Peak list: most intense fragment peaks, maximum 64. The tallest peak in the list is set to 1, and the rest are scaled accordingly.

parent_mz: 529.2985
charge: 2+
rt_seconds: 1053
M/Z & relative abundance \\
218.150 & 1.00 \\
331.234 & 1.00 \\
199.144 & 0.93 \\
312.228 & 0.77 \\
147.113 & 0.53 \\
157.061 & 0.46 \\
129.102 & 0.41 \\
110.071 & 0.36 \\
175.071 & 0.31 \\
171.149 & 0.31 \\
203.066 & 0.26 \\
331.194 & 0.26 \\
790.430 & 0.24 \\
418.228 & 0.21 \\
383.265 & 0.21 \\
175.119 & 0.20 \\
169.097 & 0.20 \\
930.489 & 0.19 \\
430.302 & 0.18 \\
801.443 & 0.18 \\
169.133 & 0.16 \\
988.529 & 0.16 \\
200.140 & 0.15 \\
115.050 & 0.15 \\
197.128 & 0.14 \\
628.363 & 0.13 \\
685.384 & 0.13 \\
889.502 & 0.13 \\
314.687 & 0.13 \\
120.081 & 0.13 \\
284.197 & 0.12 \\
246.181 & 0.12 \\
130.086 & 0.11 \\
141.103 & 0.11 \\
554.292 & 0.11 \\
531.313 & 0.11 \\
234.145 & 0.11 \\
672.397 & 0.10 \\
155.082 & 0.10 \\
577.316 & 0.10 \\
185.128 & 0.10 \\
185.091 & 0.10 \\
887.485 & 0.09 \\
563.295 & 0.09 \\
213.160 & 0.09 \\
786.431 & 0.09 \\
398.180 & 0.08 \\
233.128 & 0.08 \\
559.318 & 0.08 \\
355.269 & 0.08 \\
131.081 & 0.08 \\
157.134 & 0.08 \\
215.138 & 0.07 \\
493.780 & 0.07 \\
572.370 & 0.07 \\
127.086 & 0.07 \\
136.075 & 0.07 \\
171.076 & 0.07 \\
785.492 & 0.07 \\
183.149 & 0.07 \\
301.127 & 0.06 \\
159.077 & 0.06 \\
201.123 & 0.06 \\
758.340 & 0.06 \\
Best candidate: GGASGGVGAVVVK, 85%
Modified residues: none; Elemental formula: C45H80N14O15; Precursor error: -9.7 ppm; Matched intensity: 11%; Cleavages seen: 4 of 12; Protein: FOS like 2, AP-1 transcription factor subunit (FOSL2, E1BBZ8); Protein's organism: Bos taurus; Measured neutral mass: 1056.582 Da; Order not fixed by the main ion series: A3-S4, G5-V11
Peaks accounted for: 147.113 (y1 +K), 246.181 (y2 +V), 785.492 (y9), 115.050 (b2 +GG), 129.102 (y1-H2O), 130.086 (y1-NH3)
Apparently also in the isolation window: SDPYHTTTGPLSPSK (3+), giving 203.066 (b2), 234.145 (y2), 418.228 (y4), 531.313 (y5), 628.363 (y6), 685.384 (y7), 786.431 (y8), 887.485 (y9), 988.529 (y10)

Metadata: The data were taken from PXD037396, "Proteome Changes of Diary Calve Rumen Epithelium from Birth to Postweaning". Sample organism: Bos taurus. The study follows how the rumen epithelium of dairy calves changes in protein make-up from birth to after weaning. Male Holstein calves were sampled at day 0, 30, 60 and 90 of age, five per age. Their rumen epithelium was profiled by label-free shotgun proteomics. The sample: strain: Holstein; material: rumen epithelium. Enzyme used for proteolysis: trypsin. How were the spectra acquired? On Q Exactive HF, using HCD.